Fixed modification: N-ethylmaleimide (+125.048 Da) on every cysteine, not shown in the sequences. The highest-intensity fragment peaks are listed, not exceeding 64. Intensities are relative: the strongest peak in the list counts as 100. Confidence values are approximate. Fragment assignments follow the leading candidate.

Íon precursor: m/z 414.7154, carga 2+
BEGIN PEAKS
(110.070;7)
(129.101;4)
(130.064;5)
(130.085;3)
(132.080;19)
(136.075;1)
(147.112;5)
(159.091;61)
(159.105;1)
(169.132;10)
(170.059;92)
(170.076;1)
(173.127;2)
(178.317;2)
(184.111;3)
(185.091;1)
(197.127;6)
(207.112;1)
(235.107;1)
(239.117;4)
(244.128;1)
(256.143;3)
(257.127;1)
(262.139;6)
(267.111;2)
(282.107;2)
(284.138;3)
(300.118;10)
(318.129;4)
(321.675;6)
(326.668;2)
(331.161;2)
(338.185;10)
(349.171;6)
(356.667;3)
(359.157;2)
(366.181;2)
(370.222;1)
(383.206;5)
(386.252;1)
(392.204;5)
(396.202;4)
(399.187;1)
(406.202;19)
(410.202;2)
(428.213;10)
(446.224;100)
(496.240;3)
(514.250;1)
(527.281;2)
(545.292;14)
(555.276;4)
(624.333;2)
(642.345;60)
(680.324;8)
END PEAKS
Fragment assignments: 147.112 y1, 262.139 y2, 349.171 y3, 446.224 y4, 545.292 y5, 642.345 y6, 321.675 y6++, 284.138 b2, 383.206 b3, 129.101 y1-H2O, 130.085 y1-NH3, 244.128 y2-H2O, 331.161 y3-H2O, 428.213 y4-H2O, 527.281 y5-H2O, 624.333 y6-H2O, 256.143 a2, 406.202 p-NH3++, 169.132 int. PV-CO, 185.091 int. PS, 197.127 int. PV, 282.107 int. PSD-H2O, 300.118 int. PSD, 399.187 int. VPSD, 496.240 int. PVPSD, 159.091 W immonium
Proposed peptide: WPVPSDK
Confidence in the match: 99%
Molecular formula: C39H57N9O11
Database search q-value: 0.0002
Measured neutral mass: 827.416 Da
Peptide ends: one end was not made by the enzyme

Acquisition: The study covers Yarrowia lipolytica and Rhodotorula toruloides. Sample conditions: strain: IFO0880; material: cells; method: label-free data-dependent acquisition, Orbitrap Fusion Lumos. The peptides result from digestion with trypsin. Peptide fragmentation: HCD.